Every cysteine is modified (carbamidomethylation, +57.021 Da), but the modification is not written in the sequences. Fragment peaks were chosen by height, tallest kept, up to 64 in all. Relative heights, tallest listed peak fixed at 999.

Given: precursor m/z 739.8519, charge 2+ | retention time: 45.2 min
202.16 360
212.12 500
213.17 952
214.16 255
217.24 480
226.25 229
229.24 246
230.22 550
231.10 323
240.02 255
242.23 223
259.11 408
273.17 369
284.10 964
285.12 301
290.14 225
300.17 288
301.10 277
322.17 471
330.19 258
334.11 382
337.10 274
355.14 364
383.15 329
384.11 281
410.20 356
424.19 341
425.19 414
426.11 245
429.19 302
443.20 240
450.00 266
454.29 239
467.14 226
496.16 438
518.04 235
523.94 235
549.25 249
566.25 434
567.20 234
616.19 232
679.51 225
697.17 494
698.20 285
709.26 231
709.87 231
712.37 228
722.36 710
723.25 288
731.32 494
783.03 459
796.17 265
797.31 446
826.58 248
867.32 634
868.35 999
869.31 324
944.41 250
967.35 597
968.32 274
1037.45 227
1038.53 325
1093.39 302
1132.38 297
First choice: QTPDAVAVMFEDR
Confidence in the match: very strong
Modifications: none
Formula: C63H99N17O22S
Monoisotopic mass: 1477.6871 Da
Mass error: +1.4 ppm
Intensity explained: 23%
Bonds covered: 7 of 12
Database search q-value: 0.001
Precursor neutral mass: 1477.689 Da
Residues the ladder does not order: Q1-T2, P3-D4, A5-V6, F10-E11, D12-R13
Fragment ions:
m/z 202.16: a2
m/z 212.12: b2-H2O
m/z 230.22: b2
m/z 290.14: y2
m/z 424.19: b4-H2O
m/z 425.19: b4-NH3 or y7-H2O^2
m/z 496.16: b5-NH3
m/z 549.25: y4-NH3
m/z 566.25: y4
m/z 697.17: y5
m/z 698.20: y5 13C
m/z 796.17: y6
m/z 867.32: y7
m/z 1037.45: y9

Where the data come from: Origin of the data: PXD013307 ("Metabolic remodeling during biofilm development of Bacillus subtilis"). Source species: Bacillus subtilis subsp. subtilis NCIB 3610 = ATCC 6051 = DSM 10. Conditions of this sample: strain: NCIB 3610; material: pellicle biofilm cells; time: 32 h. Enzyme used for proteolysis: trypsin. Fragmentation type: HCD. Fragment m/z values are accurate only to about 0.5.